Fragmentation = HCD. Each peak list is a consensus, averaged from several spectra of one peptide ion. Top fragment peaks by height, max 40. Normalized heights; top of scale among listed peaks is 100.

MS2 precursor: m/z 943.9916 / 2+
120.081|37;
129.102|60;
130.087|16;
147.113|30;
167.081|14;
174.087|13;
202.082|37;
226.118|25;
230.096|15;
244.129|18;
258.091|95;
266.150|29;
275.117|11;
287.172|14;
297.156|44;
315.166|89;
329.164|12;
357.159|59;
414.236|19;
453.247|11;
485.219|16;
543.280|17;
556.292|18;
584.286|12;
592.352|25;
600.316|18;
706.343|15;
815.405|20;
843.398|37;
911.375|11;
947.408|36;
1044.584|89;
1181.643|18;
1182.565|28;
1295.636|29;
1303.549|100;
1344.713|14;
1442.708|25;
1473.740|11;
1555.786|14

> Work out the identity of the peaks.
147.113 y1 | 592.352 y5 | 1044.584 y10 | 1181.643 y11 | 1344.713 y12 | 1473.740 y13 | 202.082 b2 | 315.166 b3 | 414.236 b4 | 543.280 b5 | 706.343 b6 | 843.398 b7 | 1182.565 b11 | 1295.636 b12 | 1442.708 b13 | 1555.786 b14 | 129.102 y1-H2O | 130.087 y1-NH3 | 244.129 y2-NH3 | 297.156 b3-H2O | 174.087 a2 | 287.172 a3 | 815.405 a7 | 453.247 PNGAI internal | 600.316 PNGAIF internal | 120.081 immonium F

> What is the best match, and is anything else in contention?
NSIVEYHPNGAIFIANK [confident]